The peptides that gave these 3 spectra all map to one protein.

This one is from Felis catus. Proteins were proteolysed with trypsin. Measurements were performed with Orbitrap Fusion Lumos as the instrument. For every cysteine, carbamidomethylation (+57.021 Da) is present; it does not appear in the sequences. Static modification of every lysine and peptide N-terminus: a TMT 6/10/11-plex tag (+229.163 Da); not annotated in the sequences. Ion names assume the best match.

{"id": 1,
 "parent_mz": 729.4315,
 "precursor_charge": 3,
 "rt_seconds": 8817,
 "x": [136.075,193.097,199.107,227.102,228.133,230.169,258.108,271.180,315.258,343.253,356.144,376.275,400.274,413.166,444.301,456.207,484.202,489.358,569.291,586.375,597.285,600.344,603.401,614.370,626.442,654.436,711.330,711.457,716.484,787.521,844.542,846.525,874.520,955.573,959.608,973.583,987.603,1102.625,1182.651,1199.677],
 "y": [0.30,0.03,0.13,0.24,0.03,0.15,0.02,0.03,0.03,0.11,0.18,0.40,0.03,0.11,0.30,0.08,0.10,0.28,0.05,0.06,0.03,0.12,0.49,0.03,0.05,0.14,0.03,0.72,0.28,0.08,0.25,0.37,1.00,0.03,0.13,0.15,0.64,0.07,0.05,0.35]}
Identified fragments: 376.275 y1; 489.358 y2; 603.401 y3; 716.484 y4; 787.521 y5; 844.542 y6; 973.583 y7; 1102.625 y8; 1199.677 y9; 600.344 y9 2+; 343.253 b1; 444.301 b2; 654.436 b4; 711.457 b5; 874.520 b6; 987.603 b7; 586.375 y3-NH3; 955.573 y7-H2O; 1182.651 y9-NH3; 315.258 a1; 626.442 a4; 846.525 a6; 959.608 a7; 199.107 internal-TP; 227.102 internal-PE; 228.133 internal-LN; 258.108 internal-EGA; 356.144 internal-PEE; 413.166 internal-PEEG; 484.202 internal-PEEGA; 597.285 internal-PEEGAL; 136.075 immonium Y; 230.169 whole tag
Possible identities: {"LTPIGYIPEEGALNLK": "99%"}

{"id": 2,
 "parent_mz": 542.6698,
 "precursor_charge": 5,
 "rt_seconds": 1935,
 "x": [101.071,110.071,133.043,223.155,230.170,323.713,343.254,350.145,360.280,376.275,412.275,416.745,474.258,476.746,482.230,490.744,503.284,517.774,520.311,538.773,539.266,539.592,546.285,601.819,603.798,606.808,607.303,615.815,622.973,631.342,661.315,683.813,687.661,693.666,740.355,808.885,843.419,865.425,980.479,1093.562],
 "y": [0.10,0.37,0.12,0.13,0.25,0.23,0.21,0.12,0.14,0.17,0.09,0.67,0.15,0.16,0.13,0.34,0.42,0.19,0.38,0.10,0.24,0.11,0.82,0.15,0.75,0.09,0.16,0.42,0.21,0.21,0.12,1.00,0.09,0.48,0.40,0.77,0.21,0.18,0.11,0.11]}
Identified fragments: 376.275 y1; 323.713 y3 2+; 416.745 y5 2+; 474.258 y6 2+; 517.774 y7 2+; 546.285 y8 2+; 603.798 y9 2+; 683.813 y10 2+; 740.355 y11 2+; 808.885 y12 2+; 539.592 y12 3+; 865.425 y13 2+; 622.973 y14 3+; 661.315 y15 3+; 693.666 y16 3+; 343.254 b1; 503.284 b2; 631.342 b3; 843.419 b5; 980.479 b6; 490.744 b6 2+; 1093.562 b7; 615.815 b8 2+; 482.230 b6-NH3 2+; 538.773 b7-NH3 2+; 606.808 b8-H2O 2+; 607.303 b8-NH3 2+; 539.266 p-NH3 5+; 350.145 internal-PDH; 101.071 immonium Q; 110.071 immonium H; 133.043 immonium C(cam); 230.170 whole tag
Possible identities: {"LCQPDHIHICDGSDGENRK": "99%"}

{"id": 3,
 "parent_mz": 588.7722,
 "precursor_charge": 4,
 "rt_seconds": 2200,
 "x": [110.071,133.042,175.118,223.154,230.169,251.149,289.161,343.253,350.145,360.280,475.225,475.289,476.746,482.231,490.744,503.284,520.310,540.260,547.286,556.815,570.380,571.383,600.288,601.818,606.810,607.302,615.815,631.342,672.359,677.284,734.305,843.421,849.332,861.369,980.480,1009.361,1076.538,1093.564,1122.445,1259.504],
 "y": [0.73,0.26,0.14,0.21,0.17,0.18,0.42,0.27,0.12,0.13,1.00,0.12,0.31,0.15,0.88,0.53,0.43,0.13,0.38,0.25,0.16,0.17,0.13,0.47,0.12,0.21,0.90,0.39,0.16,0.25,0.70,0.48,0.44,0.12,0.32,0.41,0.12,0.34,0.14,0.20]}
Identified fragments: 175.118 y1; 289.161 y2; 475.225 y4; 677.284 y6; 734.305 y7; 849.332 y8; 1009.361 y9; 1122.445 y10; 1259.504 y11; 861.369 y15 2+; 343.253 b1; 503.284 b2; 631.342 b3; 843.421 b5; 980.480 b6; 490.744 b6 2+; 1093.564 b7; 547.286 b7 2+; 615.815 b8 2+; 672.359 b9 2+; 540.260 b11 3+; 482.231 b6-NH3 2+; 1076.538 b7-NH3; 606.810 b8-H2O 2+; 607.302 b8-NH3 2+; 475.289 a2; 223.154 internal-HI-CO; 251.149 internal-HI; 350.145 internal-PDH; 600.288 internal-PDHIH; 110.071 immonium H; 133.042 immonium C(cam); 230.169 whole tag
Possible identities: {"LCQPDHIHICDGSDGENR": "99%"}

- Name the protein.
  Phosphoenolpyruvate carboxykinase, cytosolic [GTP] (PCK1, A0ABI7WKA3).

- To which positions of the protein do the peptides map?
  LCQPDHIHICDGSDGENR (37-54), LCQPDHIHICDGSDGENRK (37-55), LTPIGYIPEEGALNLK (552-567).

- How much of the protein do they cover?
  6%, that is 35 of 622 residues.